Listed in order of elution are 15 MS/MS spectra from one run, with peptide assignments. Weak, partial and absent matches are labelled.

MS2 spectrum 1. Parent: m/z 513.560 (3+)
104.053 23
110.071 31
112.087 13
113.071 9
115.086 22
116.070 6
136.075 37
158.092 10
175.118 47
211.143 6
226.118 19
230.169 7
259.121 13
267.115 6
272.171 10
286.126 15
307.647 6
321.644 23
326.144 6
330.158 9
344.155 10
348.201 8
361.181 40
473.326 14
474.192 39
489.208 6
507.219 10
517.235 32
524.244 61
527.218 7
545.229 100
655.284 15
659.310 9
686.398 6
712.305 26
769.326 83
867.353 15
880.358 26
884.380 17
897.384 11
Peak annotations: 545.229: b5, 769.326: y7, 524.244: y4, 175.118: y1, 361.181: y3, 474.192: b4, 136.075: imm. Y, 517.235: a5, 712.305: y6, 880.358: y8-NH3, 104.053: imm. M, 321.644: b6 2+, 226.118: int. PQ, 884.380: b9, 655.284: y5, 867.353: b9-NH3, 112.087: imm. R-NH3, 897.384: y8, 344.155: y3-NH3, 158.092: y1-NH3, 507.219: y4-NH3, 527.218: b5-H2O, 489.208: y9-NH3 2+
Best match: SDRDAPQGGMYGER (secure, 99%)

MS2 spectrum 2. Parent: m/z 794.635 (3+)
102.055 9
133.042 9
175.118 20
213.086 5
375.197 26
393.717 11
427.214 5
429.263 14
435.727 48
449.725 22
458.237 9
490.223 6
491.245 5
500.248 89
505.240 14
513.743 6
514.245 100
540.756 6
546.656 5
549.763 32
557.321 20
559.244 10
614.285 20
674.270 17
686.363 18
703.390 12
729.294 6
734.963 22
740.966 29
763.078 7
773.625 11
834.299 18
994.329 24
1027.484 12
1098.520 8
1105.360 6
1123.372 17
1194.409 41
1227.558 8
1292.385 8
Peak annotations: 375.197: y3, 557.321: b3, 175.118: y1, 686.363: b4, 429.263: b2, 559.244: y5-H3PO4, 102.055: imm. E, 133.042: imm. C(cam), 490.223: y4
Best match: (tmt)-AQQEMEEAEC(cam)C(cam)ES(ph)DAER picked at isotope +1 (probable, 90%)

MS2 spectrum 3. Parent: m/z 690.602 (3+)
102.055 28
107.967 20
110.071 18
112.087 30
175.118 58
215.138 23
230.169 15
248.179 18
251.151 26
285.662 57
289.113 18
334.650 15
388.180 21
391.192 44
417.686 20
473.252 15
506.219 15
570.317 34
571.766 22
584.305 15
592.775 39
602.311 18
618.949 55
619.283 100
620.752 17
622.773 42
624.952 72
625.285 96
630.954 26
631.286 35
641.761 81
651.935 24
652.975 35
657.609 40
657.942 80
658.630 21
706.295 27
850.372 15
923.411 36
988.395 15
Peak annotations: 657.942: prec-H3PO4 3+ 13C, 175.118: y1, 285.662: b3-H3PO4 2+, 391.192: y3, 657.609: prec-H3PO4 3+, 570.317: b3-H3PO4, 112.087: imm. R-NH3, 102.055: imm. E, 706.295: y6, 251.151: b2 2+, 417.686: b5-H3PO4 2+, 230.169: tag ion, 334.650: b3 2+, 506.219: y4
Best match: (tmt)-RDS(ph)PS(ph)NSTEAEDSER picked at isotope +1 (uncertain, 40%); else (tmt)-RDS(ph)PS(ph)N(deam)STEAEDSER (outside chance, 20%); else (tmt)-RDS(ph)PSNS(ph)TEAEDSER picked at isotope +1 (outside chance, 10%); else (tmt)-RDS(ph)PSNST(ph)EAEDSER picked at isotope +1 (outside chance, 10%)

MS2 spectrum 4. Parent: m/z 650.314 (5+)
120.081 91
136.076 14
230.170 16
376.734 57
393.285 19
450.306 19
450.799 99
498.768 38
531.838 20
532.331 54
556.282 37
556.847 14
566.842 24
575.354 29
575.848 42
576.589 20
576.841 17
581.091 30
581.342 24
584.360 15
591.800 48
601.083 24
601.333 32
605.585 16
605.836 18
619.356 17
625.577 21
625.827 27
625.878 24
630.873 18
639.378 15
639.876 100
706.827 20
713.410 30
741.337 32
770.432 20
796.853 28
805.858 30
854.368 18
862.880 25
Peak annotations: 639.876: b7 2+, 450.799: b4 2+, 120.081: imm. F, 376.734: y4 2+, 532.331: b5 2+, 591.800: y8 2+, 575.848: b6 2+, 498.768: y6 2+, 556.282: y7 2+, 741.337: y11-H3PO4 2+, 713.410: b8 2+, 805.858: y12-H3PO4 2+, 862.880: y13-H3PO4 2+, 566.842: b6-H2O 2+, 770.432: b9 2+, 706.827: y10 2+, 393.285: b3 2+, 630.873: b7-H2O 2+, 230.170: tag ion, 136.076: imm. Y
Best match: (tmt)-K(tmt)VVN(deam)YSQFNES(ph)DDADEDYGRK(tmt) (favoured, 75%); else (tmt)-K(tmt)VVNYSQ(deam)FNES(ph)DDADEDYGRK(tmt) (outside chance, 10%)

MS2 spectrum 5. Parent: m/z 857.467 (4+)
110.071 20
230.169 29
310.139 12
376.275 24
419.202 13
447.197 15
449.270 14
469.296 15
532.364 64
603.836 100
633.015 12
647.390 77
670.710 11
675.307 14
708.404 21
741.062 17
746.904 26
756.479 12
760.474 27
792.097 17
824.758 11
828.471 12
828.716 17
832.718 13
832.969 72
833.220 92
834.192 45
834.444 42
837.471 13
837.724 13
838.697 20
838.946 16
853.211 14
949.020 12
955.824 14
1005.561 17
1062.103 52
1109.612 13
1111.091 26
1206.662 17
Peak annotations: 603.836: y9 2+, 833.220: prec-H3PO4 4+ 13C, 647.390: y4, 832.969: prec-H3PO4 4+, 532.364: y3, 1062.103: b13-H3PO4 2+, 230.169: tag ion, 760.474: y5, 1111.091: b13 2+, 376.275: y1, 708.404: y11-NH3 2+, 110.071: imm. H, 1005.561: b12-H3PO4 2+, 741.062: b13 3+, 1206.662: y9, 447.197: int. PPDH, 449.270: y6 2+, 853.211: prec-NH3 4+, 675.307: int. PPDHLN(deam), 1109.612: y8, 310.139: int. PPD, 949.020: b11-H3PO4 2+
Best match: (tmt)-GK(tmt)QPNS(ph)K(tmt)EDNEILPPDHLN(deam)GVK(tmt) (favoured, 65%)

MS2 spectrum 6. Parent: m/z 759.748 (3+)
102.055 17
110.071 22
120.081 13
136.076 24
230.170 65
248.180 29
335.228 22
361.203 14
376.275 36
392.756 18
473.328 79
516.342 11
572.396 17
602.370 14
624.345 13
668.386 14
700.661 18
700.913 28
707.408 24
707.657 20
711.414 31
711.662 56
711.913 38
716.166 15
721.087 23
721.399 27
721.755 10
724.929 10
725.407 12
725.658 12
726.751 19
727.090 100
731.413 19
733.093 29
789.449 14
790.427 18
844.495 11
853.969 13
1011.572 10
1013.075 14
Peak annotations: 473.328: y2, 230.170: tag ion, 376.275: y1, 335.228: y4 2+, 110.071: imm. H, 572.396: y3, 725.407: y10 2+
Best match: (tmt)-GDNDPVMHRQDIPVPK(tmt) picked at isotope +1 (uncertain, 60%)

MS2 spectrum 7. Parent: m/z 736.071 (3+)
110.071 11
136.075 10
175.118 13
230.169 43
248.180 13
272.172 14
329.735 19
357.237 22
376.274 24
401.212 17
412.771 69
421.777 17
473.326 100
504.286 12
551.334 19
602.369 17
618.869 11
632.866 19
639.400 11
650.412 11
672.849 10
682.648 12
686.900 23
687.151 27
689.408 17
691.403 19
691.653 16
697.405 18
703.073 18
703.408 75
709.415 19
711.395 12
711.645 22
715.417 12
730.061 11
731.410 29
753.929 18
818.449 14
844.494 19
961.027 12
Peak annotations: 473.326: y2, 230.169: tag ion, 376.274: y1, 329.735: b2 2+, 730.061: prec-NH3 3+
Best match: (tmt)-K(tmt)ALDSDDEDERPK(tmt) picked at isotope +1 (outside chance, 30%)

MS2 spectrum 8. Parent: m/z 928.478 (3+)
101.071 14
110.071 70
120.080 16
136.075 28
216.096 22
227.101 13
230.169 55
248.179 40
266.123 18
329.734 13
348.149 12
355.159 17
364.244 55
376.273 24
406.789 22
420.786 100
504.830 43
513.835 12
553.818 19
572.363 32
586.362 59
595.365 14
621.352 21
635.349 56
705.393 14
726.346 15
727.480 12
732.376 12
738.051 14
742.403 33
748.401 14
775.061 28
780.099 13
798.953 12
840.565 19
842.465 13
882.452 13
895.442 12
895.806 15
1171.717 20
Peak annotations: 420.786: b4-H3PO4 2+, 110.071: imm. H, 586.362: b7-H3PO4 2+, 635.349: b7 2+, 230.169: tag ion, 364.244: b3-H3PO4 2+, 504.830: b6-H3PO4 2+, 136.075: imm. Y, 216.096: int. SQ, 1171.717: b7-H3PO4, 840.565: b4-H3PO4, 553.818: b6 2+, 266.123: int. HQ, 355.159: int. PEQ, 726.346: y6, 895.806: prec-H3PO4 3+, 748.401: b9 2+, 101.071: imm. Q, 227.101: int. PE, 842.465: b12-H3PO4 2+, 329.734: b2 2+, 882.452: b12-H2O 2+, 727.480: b3-H3PO4, 798.953: b11-H3PO4 2+, 348.149: y3
Best match: (tmt)-AK(tmt)S(ph)LPAYPEQASLYHQISQN (secure, 99%)

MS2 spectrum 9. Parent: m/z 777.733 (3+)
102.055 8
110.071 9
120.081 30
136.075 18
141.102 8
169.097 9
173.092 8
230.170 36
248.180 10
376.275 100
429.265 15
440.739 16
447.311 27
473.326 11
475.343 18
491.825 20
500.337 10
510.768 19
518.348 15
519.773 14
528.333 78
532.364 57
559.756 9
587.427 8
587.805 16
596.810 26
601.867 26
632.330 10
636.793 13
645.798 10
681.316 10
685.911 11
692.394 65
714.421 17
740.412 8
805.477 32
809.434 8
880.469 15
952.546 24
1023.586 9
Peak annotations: 376.275: y1, 528.333: b3, 692.394: y4, 532.364: y3, 230.170: tag ion, 805.477: y5, 120.081: imm. F, 952.546: y6, 475.343: y2, 880.469: b7-H3PO4, 429.265: b2, 500.337: a3, 1023.586: y7, 173.092: int. TA, 740.412: b5, 809.434: b6-H3PO4
Best match: (tmt)-AQVPDS(ph)AGTATAFLC(cam)GVK(tmt) (secure, 98%)

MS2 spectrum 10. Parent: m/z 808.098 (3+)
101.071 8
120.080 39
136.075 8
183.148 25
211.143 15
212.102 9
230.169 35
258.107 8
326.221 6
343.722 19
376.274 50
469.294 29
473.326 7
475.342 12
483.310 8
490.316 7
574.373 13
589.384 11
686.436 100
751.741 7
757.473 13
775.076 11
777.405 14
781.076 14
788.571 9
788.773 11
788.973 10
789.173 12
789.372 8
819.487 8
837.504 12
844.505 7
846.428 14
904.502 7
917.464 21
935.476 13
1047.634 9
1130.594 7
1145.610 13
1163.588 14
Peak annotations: 686.436: y4, 376.274: y1, 120.080: imm. F, 230.169: tag ion, 469.294: b3-H3PO4, 183.148: int. PI-CO, 917.464: b7-H2O, 343.722: y4 2+, 211.143: int. PI, 846.428: b6-H2O, 777.405: b5, 757.473: y5, 1145.610: b9, 935.476: b7, 475.342: y2, 837.504: b7-H3PO4, 589.384: y3, 212.102: int. PN, 1047.634: b9-H3PO4, 844.505: y6, 1130.594: y9
Best match: (tmt)-IGS(ph)PISAPIFN(deam)GNSAPNVK(tmt) (uncertain, 55%); else (tmt)-IGS(ph)PISAPIFNGNSAPNVK(tmt) picked at isotope +1 (outside chance, 25%); else (tmt)-IGS(ph)PISAPIFNGN(deam)SAPNVK(tmt) (outside chance, 10%)

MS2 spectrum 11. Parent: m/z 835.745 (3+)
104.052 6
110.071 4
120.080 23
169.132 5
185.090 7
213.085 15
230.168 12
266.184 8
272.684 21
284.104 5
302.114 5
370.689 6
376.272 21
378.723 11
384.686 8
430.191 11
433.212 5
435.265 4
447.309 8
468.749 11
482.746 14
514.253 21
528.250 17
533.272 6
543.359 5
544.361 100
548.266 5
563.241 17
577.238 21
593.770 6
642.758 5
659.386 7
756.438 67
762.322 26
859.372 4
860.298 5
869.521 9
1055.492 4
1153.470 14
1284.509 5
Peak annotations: 544.361: y3, 756.438: y5, 762.322: b5-H3PO4, 120.080: imm. F, 376.272: y1, 272.684: y3 2+, 213.085: int. PD, 1153.470: b8, 230.168: tag ion, 378.723: y5 2+, 869.521: y6, 447.309: y2, 659.386: y4, 185.090: int. PD-CO, 104.052: imm. M, 533.272: b3, 860.298: b5, 435.265: y6 2+, 1055.492: b8-H3PO4, 859.372: b6-H3PO4
Best match: (tmt)-TSDC(cam)S(ph)PPVM(ox)STFLPDPAK(tmt) picked at isotope +1 (secure, 98%)

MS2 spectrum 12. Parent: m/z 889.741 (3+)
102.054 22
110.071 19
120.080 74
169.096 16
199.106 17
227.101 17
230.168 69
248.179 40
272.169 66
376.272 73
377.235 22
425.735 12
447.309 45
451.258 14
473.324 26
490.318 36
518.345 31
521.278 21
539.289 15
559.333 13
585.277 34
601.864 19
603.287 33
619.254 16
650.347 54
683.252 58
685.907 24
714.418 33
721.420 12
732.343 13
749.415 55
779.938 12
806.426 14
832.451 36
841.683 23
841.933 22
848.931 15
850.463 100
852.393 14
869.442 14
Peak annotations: 850.463: b5, 120.080: imm. F, 230.168: tag ion, 272.169: y2, 683.252: y5, 749.415: b4, 650.347: b3, 832.451: b5-H2O, 490.318: b2, 585.277: y5-H3PO4, 377.235: b1, 199.106: int. TP, 619.254: y5-CH4SO, 732.343: y6-H3PO4, 721.420: a4
Best match: (tmt)-FIC(cam)VTPTNSGNTSDLFPM(ox)S(ph)PR picked at isotope +1 (probable, 90%)

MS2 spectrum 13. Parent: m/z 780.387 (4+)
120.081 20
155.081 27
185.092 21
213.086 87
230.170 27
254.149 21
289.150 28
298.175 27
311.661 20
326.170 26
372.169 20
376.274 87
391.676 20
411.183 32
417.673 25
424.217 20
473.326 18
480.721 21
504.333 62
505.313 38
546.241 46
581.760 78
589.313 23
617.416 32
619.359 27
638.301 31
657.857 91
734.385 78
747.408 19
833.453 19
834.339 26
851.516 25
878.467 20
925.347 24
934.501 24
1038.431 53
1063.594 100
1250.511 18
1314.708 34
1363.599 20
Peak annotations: 657.857: y10 2+, 376.274: y1, 734.385: y4, 1038.431: b6, 505.313: y2, 1314.708: y10, 411.183: b1, 230.170: tag ion, 619.359: y3, 326.170: int. LPD, 925.347: b5, 934.501: y6, 254.149: int. PGV, 878.467: y15 2+, 1363.599: b9, 833.453: y5, 1250.511: b8
Best match: (tmt)-T(ph)PPC(cam)C(cam)LPDIPGVTSPPSVTVN(deam)NEK(tmt) (probable, 85%)

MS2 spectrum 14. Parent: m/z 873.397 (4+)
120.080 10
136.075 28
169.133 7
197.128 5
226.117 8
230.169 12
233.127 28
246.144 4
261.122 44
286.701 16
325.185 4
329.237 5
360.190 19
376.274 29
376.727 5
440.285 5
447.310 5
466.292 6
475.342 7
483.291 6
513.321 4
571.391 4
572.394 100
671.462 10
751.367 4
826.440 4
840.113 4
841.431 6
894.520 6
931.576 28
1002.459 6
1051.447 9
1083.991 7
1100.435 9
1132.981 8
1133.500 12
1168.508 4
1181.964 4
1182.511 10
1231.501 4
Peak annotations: 572.394: y3, 261.122: int. PY, 376.274: y1, 233.127: int. PY-CO, 136.075: imm. Y, 931.576: y6, 360.190: int. YVP, 286.701: y3 2+, 230.169: tag ion, 671.462: y4, 1100.435: b15-H3PO4 2+, 475.342: y2, 169.133: int. VP-CO, 466.292: y6 2+, 197.128: int. VP, 329.237: b1, 751.367: b9-H3PO4 2+, 1231.501: b17-H3PO4 2+, 1181.964: b16-H3PO4 2+
Best match: (tmt)-VYS(ph)EK(tmt)S(ph)ASEGS(ph)EDDDYVPYVPVK(tmt) (outside chance, 20%); else (tmt)-VYSEK(tmt)S(ph)AS(ph)EGS(ph)EDDDYVPYVPVK(tmt) (outside chance, 15%); else (tmt)-VYS(ph)EK(tmt)SAS(ph)EGS(ph)EDDDYVPYVPVK(tmt) (outside chance, 15%); else (tmt)-VY(ph)SEK(tmt)S(ph)ASEGS(ph)EDDDYVPYVPVK(tmt) (outside chance, 10%)

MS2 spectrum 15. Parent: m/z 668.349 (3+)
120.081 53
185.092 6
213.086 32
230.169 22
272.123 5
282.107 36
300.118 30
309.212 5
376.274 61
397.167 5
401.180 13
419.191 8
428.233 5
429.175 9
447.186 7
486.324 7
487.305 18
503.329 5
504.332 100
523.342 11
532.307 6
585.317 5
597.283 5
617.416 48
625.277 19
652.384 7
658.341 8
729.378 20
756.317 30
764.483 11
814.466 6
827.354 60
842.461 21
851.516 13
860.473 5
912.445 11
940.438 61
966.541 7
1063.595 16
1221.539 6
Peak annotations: 504.332: y2, 940.438: b6, 376.274: y1, 827.354: b5, 120.081: imm. F, 617.416: y3, 282.107: int. PDS-H2O, 213.086: int. PD, 300.118: int. PDS, 756.317: b4, 230.169: tag ion, 842.461: b6-H3PO4, 729.378: b5-H3PO4, 625.277: b3, 487.305: y2-NH3, 1063.595: y7, 851.516: y5, 912.445: a6, 764.483: y4, 658.341: b4-H3PO4, 447.186: int. PDSF, 486.324: y2-H2O, 966.541: y6, 185.092: int. PD-CO, 1221.539: b9-H2O, 397.167: b1, 597.283: a3, 309.212: y3 2+, 428.233: b2-H3PO4
Best match: (tmt)-S(ph)EVMALPDSFIQK(tmt) (secure, 99%)

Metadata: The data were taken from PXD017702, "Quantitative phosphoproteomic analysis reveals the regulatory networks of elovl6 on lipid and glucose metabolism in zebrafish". The sample originates from Danio rerio. Experimental condition: material: liver; extract: IMAC phosphopeptide enrichment; tmt mix: wild type and elovl6 knockout livers. Proteins were cut into peptides with trypsin. Spectra were recorded on Q Exactive Plus using HCD fragmentation.